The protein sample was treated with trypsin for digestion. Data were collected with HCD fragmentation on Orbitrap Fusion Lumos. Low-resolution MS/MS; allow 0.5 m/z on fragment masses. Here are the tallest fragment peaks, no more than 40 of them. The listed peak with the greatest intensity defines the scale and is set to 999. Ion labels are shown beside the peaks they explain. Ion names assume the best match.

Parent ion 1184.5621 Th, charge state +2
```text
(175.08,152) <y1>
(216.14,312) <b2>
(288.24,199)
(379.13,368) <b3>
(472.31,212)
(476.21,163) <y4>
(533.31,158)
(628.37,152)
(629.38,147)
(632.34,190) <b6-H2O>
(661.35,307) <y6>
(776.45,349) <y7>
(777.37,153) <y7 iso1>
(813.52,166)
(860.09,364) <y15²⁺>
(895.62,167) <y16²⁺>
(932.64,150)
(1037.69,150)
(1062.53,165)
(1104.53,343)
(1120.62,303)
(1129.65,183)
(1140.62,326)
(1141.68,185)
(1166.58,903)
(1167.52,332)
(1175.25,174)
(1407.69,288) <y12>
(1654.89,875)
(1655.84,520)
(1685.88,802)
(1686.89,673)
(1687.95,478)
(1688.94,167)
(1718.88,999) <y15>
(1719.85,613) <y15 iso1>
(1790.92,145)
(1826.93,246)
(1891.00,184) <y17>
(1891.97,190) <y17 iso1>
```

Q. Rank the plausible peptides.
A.
1. TNYVTAPTIEQM[+15.9949]NIDANTEAR [near certain, 99%]

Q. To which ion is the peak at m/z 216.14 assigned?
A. The ion at m/z 216.14 is b2, corresponding to the first 2 residues (TN), charge 1+.

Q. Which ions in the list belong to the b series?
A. b2 and b3.